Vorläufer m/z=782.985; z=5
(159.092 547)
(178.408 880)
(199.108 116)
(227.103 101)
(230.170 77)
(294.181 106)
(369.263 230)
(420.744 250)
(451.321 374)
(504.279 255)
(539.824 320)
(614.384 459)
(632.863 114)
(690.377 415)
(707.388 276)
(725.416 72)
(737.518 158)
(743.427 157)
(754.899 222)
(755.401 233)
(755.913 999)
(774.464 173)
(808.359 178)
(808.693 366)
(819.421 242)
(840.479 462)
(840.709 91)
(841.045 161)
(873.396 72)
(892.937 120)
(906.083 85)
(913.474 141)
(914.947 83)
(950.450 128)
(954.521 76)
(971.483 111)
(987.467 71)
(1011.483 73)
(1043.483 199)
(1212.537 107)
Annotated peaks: none
Candidates, best first: none found
Precursor neutral mass: 3909.889 Da

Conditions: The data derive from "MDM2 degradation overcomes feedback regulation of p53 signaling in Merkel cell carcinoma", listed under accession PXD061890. Biological source: Homo sapiens. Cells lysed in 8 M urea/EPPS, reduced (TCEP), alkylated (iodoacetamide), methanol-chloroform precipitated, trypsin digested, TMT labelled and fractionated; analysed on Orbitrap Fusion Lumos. Proteins were cut into peptides with trypsin. Fragmentation by HCD; spectra measured on Orbitrap Fusion Lumos.